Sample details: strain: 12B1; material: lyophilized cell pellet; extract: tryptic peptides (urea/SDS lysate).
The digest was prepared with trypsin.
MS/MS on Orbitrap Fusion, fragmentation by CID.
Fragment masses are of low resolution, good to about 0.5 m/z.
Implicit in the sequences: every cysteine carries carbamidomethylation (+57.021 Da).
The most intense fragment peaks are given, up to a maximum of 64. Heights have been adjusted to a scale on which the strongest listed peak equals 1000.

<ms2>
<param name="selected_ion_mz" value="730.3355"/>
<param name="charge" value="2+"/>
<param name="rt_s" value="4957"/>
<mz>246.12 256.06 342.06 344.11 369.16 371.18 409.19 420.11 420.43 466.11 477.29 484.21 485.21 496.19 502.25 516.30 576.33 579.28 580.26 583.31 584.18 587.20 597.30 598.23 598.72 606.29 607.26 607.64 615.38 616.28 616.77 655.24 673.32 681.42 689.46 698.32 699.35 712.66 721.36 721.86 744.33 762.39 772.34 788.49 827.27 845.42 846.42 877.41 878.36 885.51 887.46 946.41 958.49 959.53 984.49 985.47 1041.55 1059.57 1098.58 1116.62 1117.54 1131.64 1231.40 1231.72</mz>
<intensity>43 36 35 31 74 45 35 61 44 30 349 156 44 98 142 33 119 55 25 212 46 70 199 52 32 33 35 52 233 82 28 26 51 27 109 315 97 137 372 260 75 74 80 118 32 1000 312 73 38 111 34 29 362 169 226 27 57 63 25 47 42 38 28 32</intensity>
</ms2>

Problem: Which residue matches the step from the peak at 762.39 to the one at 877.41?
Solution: The separation is 115.02, consistent with aspartate (D) at residue mass 115.03.

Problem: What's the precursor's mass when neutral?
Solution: A neutral mass of 1458.656 Da follows from (m/z − 1.00728) × 2.

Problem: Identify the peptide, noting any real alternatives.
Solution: LDDGTIFDSSYAR (confidence 0.99)

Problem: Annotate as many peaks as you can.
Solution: 246.12 (y2) | 409.19 (y3) | 496.19 (y4) | 583.31 (y5) | 698.32 (y6) | 845.42 (y7) | 958.49 (y8) | 1059.57 (y9) | 1116.62 (y10) | 1231.72 (y11) | 344.11 (b3) | 502.25 (b5) | 615.38 (b6) | 762.39 (b7) | 877.41 (b8) | 1041.55 (y9-H2O) | 1098.58 (y10-H2O) | 484.21 (b5-H2O) | 597.30 (b6-H2O) | 744.33 (b7-H2O) | 946.41 (b9-H2O) | 721.36 (precursor-H2O 2+) | 584.18 (y5 isotope) | 598.23 (b6-H2O isotope) | 616.28 (b6 isotope) | 699.35 (y6 isotope) | 846.42 (y7 isotope) | 878.36 (b8 isotope) | 959.53 (y8 isotope)

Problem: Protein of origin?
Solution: peptidylprolyl isomerase (AB1Y20_021007, A0AB34JH55), residues 100 to 112.

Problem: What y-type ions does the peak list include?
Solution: y2, y3, y4, y5, y6, y7, y8, y9, y10 and y11.

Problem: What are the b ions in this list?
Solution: b3, b5, b6, b7 and b8.